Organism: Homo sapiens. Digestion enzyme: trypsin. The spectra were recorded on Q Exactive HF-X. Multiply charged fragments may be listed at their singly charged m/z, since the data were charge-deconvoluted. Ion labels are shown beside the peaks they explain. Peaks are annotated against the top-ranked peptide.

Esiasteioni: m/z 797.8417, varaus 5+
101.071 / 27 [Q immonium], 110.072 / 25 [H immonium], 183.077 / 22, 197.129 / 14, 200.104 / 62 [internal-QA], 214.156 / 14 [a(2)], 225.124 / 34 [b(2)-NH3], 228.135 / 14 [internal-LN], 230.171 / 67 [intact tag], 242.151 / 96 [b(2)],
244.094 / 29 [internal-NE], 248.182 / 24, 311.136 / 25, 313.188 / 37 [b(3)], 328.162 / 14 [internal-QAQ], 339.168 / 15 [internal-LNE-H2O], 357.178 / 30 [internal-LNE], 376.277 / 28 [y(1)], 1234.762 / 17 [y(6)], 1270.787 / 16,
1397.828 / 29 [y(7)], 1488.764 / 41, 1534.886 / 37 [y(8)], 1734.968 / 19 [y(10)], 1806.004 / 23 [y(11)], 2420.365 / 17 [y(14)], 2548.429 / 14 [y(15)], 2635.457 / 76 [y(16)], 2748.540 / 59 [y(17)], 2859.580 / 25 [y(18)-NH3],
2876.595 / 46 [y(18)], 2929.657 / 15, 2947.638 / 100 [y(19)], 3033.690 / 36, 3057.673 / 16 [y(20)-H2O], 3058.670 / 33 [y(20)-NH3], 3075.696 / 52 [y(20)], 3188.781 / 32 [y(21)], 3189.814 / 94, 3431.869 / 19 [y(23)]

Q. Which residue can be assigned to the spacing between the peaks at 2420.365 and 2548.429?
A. Observed difference: 128.064. Matching residue: glutamine (Q). Residue mass: 128.059.

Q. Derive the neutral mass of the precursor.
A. 3984.172 Da, where the mass equals 5 times (m/z − 1.00728).

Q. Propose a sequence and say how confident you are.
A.
- LQAQLNELQAQLSQK(tmt)EQAAEHYK(tmt)LQMEK(tmt) | 0.99

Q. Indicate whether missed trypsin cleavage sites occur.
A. 2 (after K15 and K23).

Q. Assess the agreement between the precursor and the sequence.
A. Calculation gives m/z 797.8415, hence an error of +0.2 ppm.

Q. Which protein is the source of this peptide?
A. Nuclear mitotic apparatus protein 1 (NUMA1, Q14980), residues 1589 to 1616.

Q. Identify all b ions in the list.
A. b2 and b3.